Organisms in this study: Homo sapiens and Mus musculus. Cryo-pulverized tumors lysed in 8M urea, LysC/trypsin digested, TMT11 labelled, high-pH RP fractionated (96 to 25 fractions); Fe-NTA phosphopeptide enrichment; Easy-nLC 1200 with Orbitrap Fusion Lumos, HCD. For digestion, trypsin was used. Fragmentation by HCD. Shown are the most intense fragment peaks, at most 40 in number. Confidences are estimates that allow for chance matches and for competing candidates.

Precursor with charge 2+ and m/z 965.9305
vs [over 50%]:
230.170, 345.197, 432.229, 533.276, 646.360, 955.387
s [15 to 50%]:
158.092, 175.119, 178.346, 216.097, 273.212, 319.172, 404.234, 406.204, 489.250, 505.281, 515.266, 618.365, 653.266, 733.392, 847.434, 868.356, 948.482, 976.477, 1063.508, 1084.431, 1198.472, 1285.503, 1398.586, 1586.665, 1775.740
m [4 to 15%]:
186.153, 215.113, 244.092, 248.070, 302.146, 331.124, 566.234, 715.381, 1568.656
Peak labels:
- y1 +R, 175.12
- y3 +SG, 319.17
- y4 +S, 406.20
- y5 +C[Carbamidomethyl], 566.23
- y6 +S, 653.27
- y8 +SQ, 868.36
- y9 +S, 955.39
- y10 +E, 1084.43
- y11 +N, 1198.47
- y12 +S, 1285.50
- y13 +I, 1398.59
- y15 +ST, 1586.67
- b1 +[TMT6plex]-D, 345.20
- b2 +S, 432.23
- b3 +T, 533.28
- b4 +I, 646.36
- b5 +S, 733.39
- b6 +N, 847.43
- b7 +E, 976.48
- b8 +S, 1063.51
- y1-NH3, 158.09
- y2-NH3, 215.11
- y3-NH3, 302.15
- y15-H2O, 1568.66
- b3-H2O, 515.27
- b5-H2O, 715.38
- a2, 404.23
- a3, 505.28
- a4, 618.37
- a7, 948.48
- int(SQ), 216.10
- int(NE), 244.09
- int(SC[Carbamidomethyl]), 248.07
- int(SNE), 331.12
- whole tag, 230.17
Assignment: [TMT6plex]-DSTISNESSQSC[Carbamidomethyl]SSGR, 99%
Chemical formula: C70[13C]4H124N23[15N]O34S
Calculated monoisotopic mass: 1929.8537 Da
Precursor error: -3.8 ppm
Cleavages seen: 13 of 15
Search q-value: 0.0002
Precursor neutral mass: 1929.846 Da